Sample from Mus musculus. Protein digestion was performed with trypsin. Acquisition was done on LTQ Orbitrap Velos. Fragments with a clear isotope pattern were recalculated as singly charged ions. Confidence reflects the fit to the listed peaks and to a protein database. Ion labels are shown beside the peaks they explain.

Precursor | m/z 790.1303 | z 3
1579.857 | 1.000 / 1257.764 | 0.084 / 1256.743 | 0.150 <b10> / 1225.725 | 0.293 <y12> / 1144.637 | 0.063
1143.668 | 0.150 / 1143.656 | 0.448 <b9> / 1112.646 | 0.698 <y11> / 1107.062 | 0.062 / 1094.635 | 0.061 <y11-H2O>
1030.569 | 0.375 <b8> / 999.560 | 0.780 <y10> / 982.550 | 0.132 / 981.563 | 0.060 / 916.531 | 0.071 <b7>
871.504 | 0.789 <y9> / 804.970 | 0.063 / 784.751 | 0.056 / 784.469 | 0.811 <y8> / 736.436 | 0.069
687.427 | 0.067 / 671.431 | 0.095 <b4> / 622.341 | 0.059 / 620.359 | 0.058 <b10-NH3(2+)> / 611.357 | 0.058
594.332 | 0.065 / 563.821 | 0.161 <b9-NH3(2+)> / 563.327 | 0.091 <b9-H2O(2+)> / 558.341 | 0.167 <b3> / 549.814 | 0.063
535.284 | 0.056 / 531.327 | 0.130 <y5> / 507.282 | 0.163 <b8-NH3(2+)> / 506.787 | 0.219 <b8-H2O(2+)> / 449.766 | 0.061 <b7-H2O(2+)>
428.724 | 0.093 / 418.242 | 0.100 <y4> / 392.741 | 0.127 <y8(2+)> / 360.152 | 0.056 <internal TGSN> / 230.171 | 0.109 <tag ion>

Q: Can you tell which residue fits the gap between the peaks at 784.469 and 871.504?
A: Delta = 87.035; match: serine (S) (residue mass 87.032).

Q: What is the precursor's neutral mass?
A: 2367.369 Da = 3 × (m/z − 1.00728).

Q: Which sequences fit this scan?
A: {"AK(tmt)ELTGSNLLLQSPGVLTAAR": 0.99}

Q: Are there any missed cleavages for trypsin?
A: 1, after K2.

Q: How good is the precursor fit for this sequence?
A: The theoretical m/z is 790.1302, which gives an error of +0.1 ppm.

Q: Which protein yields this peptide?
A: Protein EVI2A (Evi2a, P20934), residues 191 to 211.

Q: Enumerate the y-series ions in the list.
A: y4, y5, y8, y9, y10, y11 and y12.